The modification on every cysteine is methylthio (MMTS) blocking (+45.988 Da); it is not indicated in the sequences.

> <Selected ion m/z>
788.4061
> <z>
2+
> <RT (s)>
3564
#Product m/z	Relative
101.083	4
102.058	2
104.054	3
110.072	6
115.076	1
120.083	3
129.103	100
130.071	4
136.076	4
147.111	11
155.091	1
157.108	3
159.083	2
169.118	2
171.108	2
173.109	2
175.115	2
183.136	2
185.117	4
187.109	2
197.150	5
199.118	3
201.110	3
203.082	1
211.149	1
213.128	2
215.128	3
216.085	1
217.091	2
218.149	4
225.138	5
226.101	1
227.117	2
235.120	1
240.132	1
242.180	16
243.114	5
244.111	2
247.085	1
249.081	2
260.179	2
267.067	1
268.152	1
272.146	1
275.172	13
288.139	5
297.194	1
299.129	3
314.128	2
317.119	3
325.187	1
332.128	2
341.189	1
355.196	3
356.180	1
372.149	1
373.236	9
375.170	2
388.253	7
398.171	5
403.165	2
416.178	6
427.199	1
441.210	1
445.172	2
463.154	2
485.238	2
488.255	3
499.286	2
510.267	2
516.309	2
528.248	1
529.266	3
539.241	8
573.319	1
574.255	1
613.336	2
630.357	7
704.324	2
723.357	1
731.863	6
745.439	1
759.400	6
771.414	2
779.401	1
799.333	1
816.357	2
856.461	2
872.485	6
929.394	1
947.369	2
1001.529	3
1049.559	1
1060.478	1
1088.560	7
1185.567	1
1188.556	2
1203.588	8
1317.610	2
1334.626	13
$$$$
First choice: LKMDSELENQIGAK - 99%
Chemical formula: C66H114N18O24S | Matched intensity: 54% | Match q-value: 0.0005 | Precursor neutral mass: 1574.798 Da
Identified fragments: 147.111 (y1), 218.149 (y2), 275.172 (y3), 388.253 (y4), 516.309 (y5), 630.357 (y6), 759.400 (y7), 872.485 (y8), 1001.529 (y9), 1088.560 (y10), 1203.588 (y11), 1334.626 (y12), 731.863 (y13²⁺), 488.255 (b4), 704.324 (b6), 1188.556 (b10), 129.103 (y1-H2O), 499.286 (y5-NH3), 613.336 (y6-NH3), 1185.567 (y11-H2O), 1317.610 (y12-NH3), 723.357 (y13-NH3²⁺), 779.401 (p-H2O²⁺), 372.149 (ENQ internal), 375.170 (KMD internal), 485.238 (LENQ internal), 104.054 (Imm-M)

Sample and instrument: organism=Solanum tuberosum. The sample: material: tuber tissue. The protease here was trypsin. The instrument was Q Exactive.